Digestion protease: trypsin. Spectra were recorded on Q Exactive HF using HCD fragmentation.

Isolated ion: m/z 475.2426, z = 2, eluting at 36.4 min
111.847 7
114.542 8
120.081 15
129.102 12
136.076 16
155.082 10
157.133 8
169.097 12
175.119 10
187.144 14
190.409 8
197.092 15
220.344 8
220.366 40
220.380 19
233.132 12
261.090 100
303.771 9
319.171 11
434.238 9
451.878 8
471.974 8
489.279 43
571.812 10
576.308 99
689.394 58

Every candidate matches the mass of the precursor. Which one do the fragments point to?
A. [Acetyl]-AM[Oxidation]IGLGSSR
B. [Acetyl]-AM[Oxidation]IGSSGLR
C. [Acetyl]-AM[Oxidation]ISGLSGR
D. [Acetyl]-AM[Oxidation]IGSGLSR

(C)

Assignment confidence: 0.99
Matched peaks:
* 175.12 = y1
* 197.09 = b2-CH4SO
* 261.09 = b2
* 319.17 = y3
* 489.28 = y5
* 576.31 = y6
* 689.39 = y7